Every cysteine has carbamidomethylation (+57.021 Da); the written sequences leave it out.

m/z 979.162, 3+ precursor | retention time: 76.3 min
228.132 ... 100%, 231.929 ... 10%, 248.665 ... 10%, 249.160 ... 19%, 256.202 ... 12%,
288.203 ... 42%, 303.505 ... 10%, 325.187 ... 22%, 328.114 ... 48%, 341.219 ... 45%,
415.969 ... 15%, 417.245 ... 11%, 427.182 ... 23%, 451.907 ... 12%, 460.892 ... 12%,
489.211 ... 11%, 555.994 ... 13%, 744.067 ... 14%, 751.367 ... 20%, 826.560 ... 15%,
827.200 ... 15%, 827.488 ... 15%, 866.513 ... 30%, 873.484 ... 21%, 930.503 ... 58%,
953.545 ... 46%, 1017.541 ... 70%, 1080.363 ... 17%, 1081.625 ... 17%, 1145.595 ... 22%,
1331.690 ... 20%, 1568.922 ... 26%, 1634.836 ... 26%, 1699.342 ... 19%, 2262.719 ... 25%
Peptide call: NILPDDVPNLFSNTSYQSGPEM(ox)VILR
Conf.: 0.90
Lower-ranked matches: none close
PTMs: oxidation on M22
Cleavages seen: 7 of 25
Taxon: Schistosoma mansoni
Observed mass: 2934.464 Da
Order taken from the database: N1-I2, P4-Y16, P20-I24, L25-R26
Annotated peaks: b(2)+ = 228.132; y(2)+ = 288.203; int. PNL = 325.187; int. PDD = 328.114; b(3)+ = 341.219; int. PDDV = 427.182; y(8)-CH4SO+ = 866.513; y(7)+ = 873.484; y(8)+ = 930.503; y(9)-CH4SO+ = 953.545; y(9)+ = 1017.541; y(10)+ = 1145.595; y(12)-CH4SO+ = 1331.690

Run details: The sample was obtained from Schistosoma mansoni. Digestion: trypsin.